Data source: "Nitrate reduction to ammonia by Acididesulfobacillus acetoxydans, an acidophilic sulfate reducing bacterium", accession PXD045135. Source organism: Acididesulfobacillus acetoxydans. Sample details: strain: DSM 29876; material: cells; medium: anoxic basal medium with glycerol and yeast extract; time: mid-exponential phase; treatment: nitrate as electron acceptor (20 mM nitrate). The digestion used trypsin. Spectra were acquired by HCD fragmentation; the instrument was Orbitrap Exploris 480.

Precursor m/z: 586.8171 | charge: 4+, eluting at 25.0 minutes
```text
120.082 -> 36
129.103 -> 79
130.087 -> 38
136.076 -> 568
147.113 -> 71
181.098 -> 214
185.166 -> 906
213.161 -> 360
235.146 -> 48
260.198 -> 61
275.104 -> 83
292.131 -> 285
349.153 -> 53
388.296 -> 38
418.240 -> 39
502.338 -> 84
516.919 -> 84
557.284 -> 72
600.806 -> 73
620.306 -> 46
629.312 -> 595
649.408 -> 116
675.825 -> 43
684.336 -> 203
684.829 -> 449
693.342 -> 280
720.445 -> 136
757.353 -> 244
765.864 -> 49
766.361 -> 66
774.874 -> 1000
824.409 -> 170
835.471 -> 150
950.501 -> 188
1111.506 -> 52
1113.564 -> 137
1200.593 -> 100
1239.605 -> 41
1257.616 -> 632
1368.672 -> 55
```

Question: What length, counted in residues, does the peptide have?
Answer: Peptide length = 20 residues.

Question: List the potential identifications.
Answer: DIQVKLVYQGSYDDAFNKLK (confident, 99%)

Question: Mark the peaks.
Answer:
- imm. F, 120.082
- y1-H2O, 129.103
- y1-NH3, 130.087
- imm. Y, 136.076
- y1, 147.113
- int(LV-CO), 185.166
- int(LV), 213.161
- y2, 260.198
- int(YQ), 292.131
- int(YQG), 349.153
- y3, 388.296
- y7(2+), 418.240
- y4, 502.338
- y13(3+), 516.919
- y9(2+), 557.284
- y10(2+), 600.806
- y11-H2O(2+), 620.306
- y11(2+), 629.312
- y5, 649.408
- y12-H2O(2+), 684.336
- y12-NH3(2+), 684.829
- y12(2+), 693.342
- y6, 720.445
- y13-H2O(2+), 765.864
- y13-NH3(2+), 766.361
- y13(2+), 774.874
- y14(2+), 824.409
- y7, 835.471
- y8, 950.501
- y9, 1113.564
- y10, 1200.593
- y11-H2O, 1239.605
- y11, 1257.616

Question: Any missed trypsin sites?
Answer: Cleavage did not occur after K5 and K18; the total is 2.

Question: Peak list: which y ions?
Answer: y1, y2, y3, y4, y5, y6, y7, y8, y9, y10, y11, y12, y13 and y14.

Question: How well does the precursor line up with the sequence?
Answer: Theory gives m/z 586.8100; the error is then +12.0 ppm.

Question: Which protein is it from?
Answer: Bacterial extracellular solute-binding protein (DEACI_1310, A0A8S0XVX2), residues 68 to 87.